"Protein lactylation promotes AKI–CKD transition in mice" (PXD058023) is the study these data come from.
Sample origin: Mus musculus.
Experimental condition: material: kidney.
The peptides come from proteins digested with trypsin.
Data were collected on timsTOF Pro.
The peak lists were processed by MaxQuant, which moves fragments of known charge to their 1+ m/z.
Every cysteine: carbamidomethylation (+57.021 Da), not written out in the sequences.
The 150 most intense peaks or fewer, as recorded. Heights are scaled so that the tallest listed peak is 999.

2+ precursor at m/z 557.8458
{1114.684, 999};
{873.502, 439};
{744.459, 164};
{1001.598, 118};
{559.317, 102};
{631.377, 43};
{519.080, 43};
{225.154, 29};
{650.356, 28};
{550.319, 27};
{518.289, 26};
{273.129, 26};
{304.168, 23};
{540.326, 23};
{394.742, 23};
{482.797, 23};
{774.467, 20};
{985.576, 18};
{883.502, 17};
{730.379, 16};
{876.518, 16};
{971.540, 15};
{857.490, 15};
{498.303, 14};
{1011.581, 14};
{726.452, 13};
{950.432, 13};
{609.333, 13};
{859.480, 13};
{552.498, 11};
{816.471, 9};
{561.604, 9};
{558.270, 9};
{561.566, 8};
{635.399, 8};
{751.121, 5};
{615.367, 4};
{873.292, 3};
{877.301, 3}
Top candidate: LKEILK(+86.04)ER
ID confidence: fairly high
PTMs: hydroxyisobutyrylation on K6
Theoretical neutral mass: 1113.6758 Da
Error: +1.2 ppm
Intensity explained: 75%
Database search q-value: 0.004
Protein: Tyrosine--tRNA ligase, cytoplasmic (Yars1, Q91WQ3)
Residues: 27-34
Organism: Mus musculus
Neutral mass: 1113.677 Da
Peak annotations: 518.289 y3 | 631.377 y4 | 726.452 y5-H2O | 744.459 y5 | 873.502 y6 | 1001.598 y7 | 1114.684 p